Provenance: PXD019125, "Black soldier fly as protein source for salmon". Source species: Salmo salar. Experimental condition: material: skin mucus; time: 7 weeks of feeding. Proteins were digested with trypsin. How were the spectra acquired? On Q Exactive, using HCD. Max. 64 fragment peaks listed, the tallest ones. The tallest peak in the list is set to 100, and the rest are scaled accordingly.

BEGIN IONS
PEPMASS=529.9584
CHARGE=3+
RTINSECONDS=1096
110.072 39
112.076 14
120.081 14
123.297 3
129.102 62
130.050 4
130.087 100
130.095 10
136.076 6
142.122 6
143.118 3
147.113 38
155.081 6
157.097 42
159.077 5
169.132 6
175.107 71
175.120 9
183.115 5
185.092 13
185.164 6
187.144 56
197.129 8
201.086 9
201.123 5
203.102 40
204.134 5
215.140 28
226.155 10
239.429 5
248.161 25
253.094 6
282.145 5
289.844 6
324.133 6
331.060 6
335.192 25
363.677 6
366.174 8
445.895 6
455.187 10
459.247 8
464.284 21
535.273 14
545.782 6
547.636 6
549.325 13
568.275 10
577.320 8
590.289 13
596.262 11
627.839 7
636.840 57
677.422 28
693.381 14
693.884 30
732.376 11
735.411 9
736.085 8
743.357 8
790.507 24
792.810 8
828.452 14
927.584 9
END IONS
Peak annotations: y1 147.113; y2 248.161; y3 335.192; y5 549.325; y6 677.422; y7 790.507; y8(2+) 464.284; y11(2+) 636.840; y12(2+) 693.381; b2 203.102; y1-H2O 129.102; y1-NH3 130.087; y10-H2O(2+) 577.320; y11-H2O(2+) 627.839; b2-H2O 185.092; a2 175.107; internal-TI-CO 187.144; internal-TI-H2O 197.129; internal-IS 201.123; internal-TI 215.140; internal-DH 253.094; internal-DHL 366.174; Imm-H 110.072
Peptide call: TTITEDHLKTISTK 0.99
PTMs: none; Formula: C68H118N18O25; Calculated monoisotopic mass: 1586.8516 Da; Precursor mass error: +1.1 ppm; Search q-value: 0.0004; Precursor neutral mass: 1586.853 Da; Stretches of unproven order: T4-D6, T10-I11